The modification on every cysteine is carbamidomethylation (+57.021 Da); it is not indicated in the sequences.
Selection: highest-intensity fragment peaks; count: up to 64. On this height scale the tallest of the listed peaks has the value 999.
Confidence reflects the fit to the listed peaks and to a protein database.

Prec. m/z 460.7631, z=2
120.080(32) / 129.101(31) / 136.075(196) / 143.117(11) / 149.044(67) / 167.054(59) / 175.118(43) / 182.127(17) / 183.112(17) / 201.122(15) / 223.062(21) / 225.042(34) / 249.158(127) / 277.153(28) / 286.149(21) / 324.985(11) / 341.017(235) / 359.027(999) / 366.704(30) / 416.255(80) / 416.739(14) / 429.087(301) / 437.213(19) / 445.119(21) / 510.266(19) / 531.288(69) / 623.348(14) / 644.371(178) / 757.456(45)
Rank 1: YLLDLQR
Conf.: 0.50
Other candidates: YLLDIQR (confidence 0.50)
I/L variants: identical fragment masses.
What each peak is (top candidate): immonium Y (136.075), y1+ (175.118), a2+ (249.158), b2+ (277.153), y2-NH3+ (286.149), y3+ (416.255), y4+ (531.288), y5+ (644.371), y6+ (757.456)

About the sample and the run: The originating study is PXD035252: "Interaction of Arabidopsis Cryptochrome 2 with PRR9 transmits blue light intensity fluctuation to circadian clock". The sample is from Arabidopsis thaliana. Two-week-old PRR9:PRR9-GFP seedlings, 5 h blue light; GFP-Trap immunoprecipitation, on-bead trypsin digestion; 20 cm EASY-Spray C18 nanoLC, 75 min gradient; Orbitrap Fusion Lumos DDA with HCD; Proteome Discoverer 2.4 with phosphorylation as variable modification. Conditions of this sample: genotype: PRR9:PRR9-GFP transgenic; material: seedlings; treatment: blue light 40 µmol m-2 s-1; time: 5 h blue light from ZT0 (ZT5); medium: MS medium with 3% sucrose; extract: GFP-Trap immunoprecipitation of PRR9-GFP, on-bead trypsin digest. The digesting enzyme was trypsin. Instrument used: Orbitrap Fusion Lumos. Fragmentation used: HCD.